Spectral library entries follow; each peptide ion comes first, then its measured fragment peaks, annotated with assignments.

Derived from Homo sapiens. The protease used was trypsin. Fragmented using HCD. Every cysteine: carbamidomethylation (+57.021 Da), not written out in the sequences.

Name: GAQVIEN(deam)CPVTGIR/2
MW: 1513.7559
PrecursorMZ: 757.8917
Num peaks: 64
101.072 56 a2
129.067 24 b2
129.103 3
133.044 2 C(cam) immonium
136.077 3
146.093 5
147.114 2
169.135 2
175.120 14 y1
182.130 2
183.114 4
185.166 6 int VI-CO
200.105 4 int AQ
200.141 7 int QV-CO
210.125 2
213.089 2
213.161 5 int VI
215.141 3 int IE-CO
228.136 7 int QV
229.132 5 a3
243.136 4 int IE
244.167 2
254.152 1
257.126 100 b3
288.206 2 y2
300.158 2
311.173 5
313.225 2
323.209 1
324.192 3
325.188 5
328.200 17 y3-NH3
338.185 2 b4-H2O
339.170 2 b4-NH3
341.220 3 int QVI
345.226 11 y3
356.195 51 b4
370.210 3
381.217 5
424.260 6
429.247 1 y4-NH3
441.285 5 a5
446.275 12 y4
452.251 3 b5-NH3
469.280 9 b5
485.236 3
545.346 2 y5
553.300 1
594.227 3
598.324 2 b6
625.373 1 y6-NH3
642.397 28 y6
643.762 1
684.855 7 y12-H2O++
784.417 2 y7-H2O
785.405 2 y7-NH3
802.429 41 y7
917.456 34 y8
1028.487 5 y9-H2O
1046.500 64 y9
1086.489 3
1142.560 1 y10-NH3
1159.584 53 y10
1258.653 14 y11
Match confidence: confident

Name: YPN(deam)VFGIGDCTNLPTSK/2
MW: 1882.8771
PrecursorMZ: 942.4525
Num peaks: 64
120.082 67 F immonium
129.103 41 y1-H2O
130.087 25 y1-NH3
133.044 22 C(cam) immonium
136.076 39 Y immonium
147.114 46 y1
157.098 8
165.104 8
171.078 9
171.114 7
173.130 7
201.124 32
207.114 22
212.105 9
213.088 44
215.140 18
226.120 10
229.120 9
234.146 21 y2
244.131 19
246.127 8
260.199 22
261.125 18 b2
274.122 18
308.109 8
312.158 41 int PN(deam)V
331.235 8
335.194 8 y3
345.192 18
361.151 8
363.205 19
373.191 15
375.168 7
376.152 35 b3
414.239 22 y4-H2O
432.248 100 y4
447.227 28 a4
475.224 21 b4
478.309 9
545.335 17 y5
576.318 15
594.300 10 y11-H2O++
779.443 26
780.436 8
792.406 7 b7
812.880 8
884.414 8
933.943 21 precursor-NH3++
1092.508 34 y10
1093.509 39 y10 13C
1094.488 10
1134.535 26
1203.582 20
1221.584 93
1222.568 23
1262.599 28 y12
1263.606 34 y12 13C
1264.581 15
1334.645 26
1335.668 8
1409.668 10 y13
1410.664 27
1411.648 17
1494.679 22
Match confidence: confident

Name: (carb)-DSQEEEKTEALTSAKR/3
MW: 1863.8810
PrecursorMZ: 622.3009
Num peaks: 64
129.102 100
130.086 6
131.045 18 a1
136.075 5
147.113 12
157.134 7 int AL-CO
159.040 26 b1
175.072 8
175.119 43 y1
185.055 6
185.128 6 int AL
186.123 11
200.139 11 int AK
203.066 6
216.098 13 int SQ
228.061 5 b2-H2O
231.097 7 int TE
234.145 11
239.095 5
240.134 13
241.082 11 int EE-H2O
245.088 13
246.072 9 b2
259.093 6 int EE
281.669 13 y5++
301.151 5
313.114 9
345.141 6 int SQE
356.121 6 b3-H2O
374.254 11 y3
448.278 5
461.283 42 y4
534.941 6
544.319 5 y5-H2O
545.312 5
552.823 9 y10++
562.330 80 y5
579.242 5
592.277 42
594.251 6
600.255 6
601.327 6
609.257 8
615.261 6
617.344 5 y11++
624.274 37
672.861 6 y12-H2O++
673.363 8 y12-H2O++ 13C
675.414 30 y6
681.865 7 y12++
725.382 6
737.381 11 y13-H2O++
737.879 11 y13-NH3++
746.465 29
746.883 11
801.416 6 y14-H2O++
801.908 10 y14-NH3++
853.930 6 y15++
875.496 18 y8
945.467 9
976.542 32 y9
1060.493 15
1063.497 7
1104.635 6 y10
Match confidence: confident

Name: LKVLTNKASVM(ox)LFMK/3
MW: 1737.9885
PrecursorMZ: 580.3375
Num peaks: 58
120.081 4 F immonium
129.103 100 y1-H2O
129.112 6
130.086 4 y1-NH3
136.076 5
143.118 2
144.541 2
147.113 13 y1
175.120 5
183.151 2
185.165 7
197.166 3
213.161 6
215.140 6
220.634 3
226.119 3
228.579 3
235.109 4
242.187 18 b2
248.219 2
251.151 5
255.146 7
256.167 5
272.173 6
278.153 3 y2
284.010 3
311.608 3
312.206 3
327.170 3
341.255 7 b3
343.209 4
356.074 12
357.068 6
414.217 5
418.770 4
425.221 4 y3
440.262 73
449.395 3
455.229 15
460.115 3
464.237 6
569.304 25
643.341 15 y11++
682.388 26
699.881 21 y12++
717.415 18 y13-CH4SO++
749.410 30 y13++
749.916 34 y13++ 13C
808.404 5
826.412 4
871.443 17 y7
878.491 5
896.525 7
909.447 15
927.465 13
942.484 18 y8
1007.866 4
1184.628 4 y10
Match confidence: confident